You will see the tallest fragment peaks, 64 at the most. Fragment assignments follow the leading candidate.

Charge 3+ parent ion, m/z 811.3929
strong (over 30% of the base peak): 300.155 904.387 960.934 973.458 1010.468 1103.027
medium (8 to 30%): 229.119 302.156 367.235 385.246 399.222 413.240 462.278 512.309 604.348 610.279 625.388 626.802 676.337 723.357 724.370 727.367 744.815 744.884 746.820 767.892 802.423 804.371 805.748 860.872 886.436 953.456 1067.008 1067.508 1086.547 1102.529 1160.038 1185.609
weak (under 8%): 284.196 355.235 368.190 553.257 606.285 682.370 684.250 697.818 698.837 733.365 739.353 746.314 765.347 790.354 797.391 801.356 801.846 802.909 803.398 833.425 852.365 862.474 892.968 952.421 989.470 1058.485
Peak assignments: y18 2+ at 1010.468, b3 at 300.155, y17 2+ at 960.934, y16 2+ at 904.387, y20 2+ iso1 at 1103.027, y19 2+ iso1 at 1067.508, a4 at 385.246, b4 at 413.240, y20 2+ at 1102.529, b2 at 229.119, internal DAIV at 399.222, y15 2+ at 860.872, y21 2+ at 1160.038, y19 2+ at 1067.008, y13 2+ iso1 at 746.820, b5 at 512.309, y4 at 462.278, b6 at 625.388, y6 at 604.348, internal AIV at 284.196, y13 2+ at 746.314, y17-NH3 2+ at 952.421, y19-NH3 2+ at 1058.485, y14-NH3 2+ at 801.846, y15-NH3 2+ at 852.365, y14-H2O 2+ at 801.356
Hits:
- IDAIVISTQHDDFDEEAAMLAK 90%
Modified residues: none; Chemical formula: C105H166N26O38S; Calculated mass: 2431.1577 Da; Share of listed intensity explained: 64%; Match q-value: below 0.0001; Order not fixed by the main ion series: T8-Q9, H10-E16, M19-K22

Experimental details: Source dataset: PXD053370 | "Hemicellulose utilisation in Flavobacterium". Sampled organism(s): Flavobacterium sp. F52. Digest: trypsin. The data come from Orbitrap Fusion.